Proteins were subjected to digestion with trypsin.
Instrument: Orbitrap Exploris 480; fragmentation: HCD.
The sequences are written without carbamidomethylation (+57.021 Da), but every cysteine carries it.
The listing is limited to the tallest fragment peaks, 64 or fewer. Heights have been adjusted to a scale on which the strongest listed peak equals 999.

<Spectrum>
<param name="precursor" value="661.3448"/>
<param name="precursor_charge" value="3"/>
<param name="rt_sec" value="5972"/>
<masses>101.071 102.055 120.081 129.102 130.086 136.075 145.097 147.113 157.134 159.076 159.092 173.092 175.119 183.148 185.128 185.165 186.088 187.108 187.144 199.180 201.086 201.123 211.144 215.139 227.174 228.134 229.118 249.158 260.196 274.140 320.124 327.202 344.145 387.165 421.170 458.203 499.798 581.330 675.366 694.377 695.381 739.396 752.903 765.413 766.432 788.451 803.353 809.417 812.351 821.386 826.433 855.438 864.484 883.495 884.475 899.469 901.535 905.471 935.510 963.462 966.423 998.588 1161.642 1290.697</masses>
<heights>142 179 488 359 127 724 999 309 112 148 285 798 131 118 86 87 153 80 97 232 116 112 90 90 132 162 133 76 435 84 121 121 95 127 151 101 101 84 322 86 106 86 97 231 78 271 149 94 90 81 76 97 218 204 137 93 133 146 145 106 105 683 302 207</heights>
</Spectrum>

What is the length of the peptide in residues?
Residue count: 18.

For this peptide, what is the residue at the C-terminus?
Lysine (K).

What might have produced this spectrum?
TATGFDVEYPLIGDKDLK
Reliability: 0.99

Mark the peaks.
147.113 [y1], 260.196 [y2], 675.366 [y6], 788.451 [y7], 901.535 [y8], 998.588 [y9], 499.798 [y9++], 1161.642 [y10], 581.330 [y10++], 1290.697 [y11], 695.381 [y12++], 752.903 [y13++], 826.433 [y14++], 905.471 [y16++], 173.092 [b2], 274.140 [b3], 129.102 [y1-H2O], 130.086 [y1-NH3], 803.353 [b8-H2O], 966.423 [b9-H2O], 145.097 [a2], 159.076 [int TG], 183.148 [int PL-CO], 199.180 [int LI-CO], 201.123 [int VE-CO], 211.144 [int PL], 227.174 [int LI], 229.118 [int VE], 320.124 [int GFD], 344.145 [int DVE], 421.170 [int TGFD], 102.055 [immonium E], 120.081 [immonium F], 136.075 [immonium Y]

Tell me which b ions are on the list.
b2 and b3.

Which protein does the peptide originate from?
Thioredoxin peroxidase (RL2003, Q1MHR5, Rhizobium johnstonii), residues 86 to 103 (not unique: other genes encoding it, 11).